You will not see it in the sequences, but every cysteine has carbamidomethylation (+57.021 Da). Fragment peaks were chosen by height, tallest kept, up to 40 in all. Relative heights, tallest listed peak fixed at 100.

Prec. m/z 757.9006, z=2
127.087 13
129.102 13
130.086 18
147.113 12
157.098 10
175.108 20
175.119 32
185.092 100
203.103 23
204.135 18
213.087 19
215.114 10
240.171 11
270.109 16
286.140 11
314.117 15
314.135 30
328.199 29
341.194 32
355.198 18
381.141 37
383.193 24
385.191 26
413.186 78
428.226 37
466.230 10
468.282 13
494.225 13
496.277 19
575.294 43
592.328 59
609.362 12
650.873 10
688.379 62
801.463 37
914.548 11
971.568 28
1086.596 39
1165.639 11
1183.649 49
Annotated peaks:
ion	m/z
y1	147.113
y2	204.135
y3	341.194
y4	428.226
y5	575.294
y6	688.379
y7	801.463
y8	914.548
y9	971.568
y10	1086.596
y11	1183.649
y11^2	592.328
b2	203.103
y1-H2O	129.102
y1-NH3	130.086
y11-H2O	1165.639
b2-H2O	185.092
b3-H2O	314.135
a2	175.108
int PN(deam)	213.087
int PN(deam)G	270.109
int N(deam)GL	286.140
int PN(deam)GL	383.193
int PN(deam)GLI	496.277
int PN(deam)GLIL	609.362
Best hit: TTEPN(deam)GLILFSHGK, high, 99%
Error: +5.9 ppm; Bonds covered: 12 of 13; Protein match: Neurexin-1 (NRXN1, Q9ULB1); Taxon: Homo sapiens; Precursor neutral mass: 1513.787 Da; Order not fixed by the main ion series: none

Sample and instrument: The sample comes from Homo sapiens. Peptides were generated by digestion with trypsin. Fragmentation = HCD.